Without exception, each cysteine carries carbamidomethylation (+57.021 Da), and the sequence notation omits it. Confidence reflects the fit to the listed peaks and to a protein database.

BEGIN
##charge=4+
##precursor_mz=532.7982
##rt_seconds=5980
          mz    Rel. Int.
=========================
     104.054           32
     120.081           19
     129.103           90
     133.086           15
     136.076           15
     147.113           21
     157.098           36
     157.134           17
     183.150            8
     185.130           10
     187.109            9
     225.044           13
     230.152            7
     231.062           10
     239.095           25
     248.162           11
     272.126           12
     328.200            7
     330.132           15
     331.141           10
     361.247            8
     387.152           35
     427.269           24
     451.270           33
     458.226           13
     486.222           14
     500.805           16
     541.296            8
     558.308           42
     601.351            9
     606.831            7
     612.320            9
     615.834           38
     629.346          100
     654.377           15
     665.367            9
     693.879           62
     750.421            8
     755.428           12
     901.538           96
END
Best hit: KQAVMAIGVDDVPSKEVLTK
P(correct): 99%
Alternative assignments: none close
Molecular formula: C93H162N24O30S; Precursor error: +1.3 ppm; Matched intensity: 84%; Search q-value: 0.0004; Source protein: D-3-phosphoglycerate dehydrogenase (AXG93_1333s1150, A0A176WQX5); Position in protein: 596-615
Peak labels:
- immonium M, 104.054
- b2-H2O++, 120.081
- y1-H2O, 129.103
- y1, 147.113
- internal-GV, 157.098
- internal-AI-CO, 157.134
- internal-AI, 185.130
- y2-H2O, 230.152
- internal-DD, 231.062
- y2, 248.162
- internal-GVD, 272.126
- b3, 328.200
- internal-VDD, 330.132
- y3, 361.247
- internal-GVDD, 387.152
- b4, 427.269
- y8++, 451.270
- y9++, 500.805
- internal-PSKEV, 541.296
- b5, 558.308
- a6, 601.351
- y11-H2O++, 606.831
- b6-NH3, 612.320
- y11++, 615.834
- b6, 629.346
- y12++, 665.367
- y13++, 693.879
- y14++, 750.421
- y8, 901.538

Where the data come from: The sample under study is from Marchantia polymorpha. The digesting enzyme was trypsin. Precursors were fragmented using HCD; instrument: Q Exactive.